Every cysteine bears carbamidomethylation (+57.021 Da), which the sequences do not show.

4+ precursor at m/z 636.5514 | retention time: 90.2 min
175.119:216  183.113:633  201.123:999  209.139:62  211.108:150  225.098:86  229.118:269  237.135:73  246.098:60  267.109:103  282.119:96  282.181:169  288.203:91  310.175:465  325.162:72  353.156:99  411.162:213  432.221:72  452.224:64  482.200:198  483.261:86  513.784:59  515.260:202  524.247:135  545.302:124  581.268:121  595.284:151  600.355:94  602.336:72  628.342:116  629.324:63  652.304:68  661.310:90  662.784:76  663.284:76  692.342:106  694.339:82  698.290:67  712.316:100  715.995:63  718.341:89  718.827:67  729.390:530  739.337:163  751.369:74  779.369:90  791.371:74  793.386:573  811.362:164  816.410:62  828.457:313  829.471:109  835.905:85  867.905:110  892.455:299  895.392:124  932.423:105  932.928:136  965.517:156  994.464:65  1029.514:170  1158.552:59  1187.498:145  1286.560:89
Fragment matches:
- 175.119: y(1) +R
- 432.221: y(3) +QE
- 545.302: y(4) +L
- 692.342: y(5) +M[+15.9949]
- 793.386: y(6) +T
- 892.455: y(7) +V
- 1029.514: y(8) +H
- 515.260: y(8)^2+
- 1158.552: y(9) +E
- 661.310: y(10)^2+ +Y
- 718.827: y(11)^2+ +D
- 811.362: y(13)^2+ +GQ
- 867.905: y(14)^2+ +L
- 932.423: y(15)^2+ +E
- 739.337: y(19)^3+
- 229.118: b(2) +EV
- 628.342: y(5)-CH4SO
- 729.390: y(6)-CH4SO
- 828.457: y(7)-CH4SO
- 965.517: y(8)-CH4SO
- 483.261: y(8)-CH4SO^2+
- 652.304: y(10)-H2O^2+
- 779.369: y(13)-CH4SO^2+
- 835.905: y(14)-CH4SO^2+
- 211.108: b(2)-H2O
- 310.175: b(3)-H2O
- 791.371: b(8)-H2O
- 201.123: a(2)
- 209.139: int HV-CO
- 225.098: int SH
- 237.135: int HV
- 267.109: int HE
- 282.119: int GSH
- 353.156: int AGSH
- 411.162: int GSHE
- 932.928: y(15)^2+ isotope
Best candidate: EVVAGSHELGQDYEHVTM[+15.9949]LQER, probability 99%
Modified residues: oxidation on M18
Monoisotopic mass: 2542.1758 Da
Error: +0.3 ppm
Matched intensity: 68%
Backbone bonds with an ion: 15 of 21
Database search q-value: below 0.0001
Stretches of unproven order: E1-V2, A4-H7, G10-Q11, Q20-E21

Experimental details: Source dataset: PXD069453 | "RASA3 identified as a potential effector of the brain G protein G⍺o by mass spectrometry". Species: Mus musculus. The study asks whether activated Gαo directly binds effector proteins in the brain. Gαo complexes were immunopurified from mouse brain lysates pretreated with GDP or GTPγS, with control IgG immunoprecipitations as negative controls, in triplicate, and analysed by LC-MS/MS to find proteins enriched with active Gαo. Sample details: material: whole brain lysate immunoprecipitate; treatment: anti-Gαo IP, GTPγS; dose: 100 µM nucleotide; extract: gel plug in-gel tryptic digest. enzyme=trypsin. Spectra were acquired on Q Exactive Plus.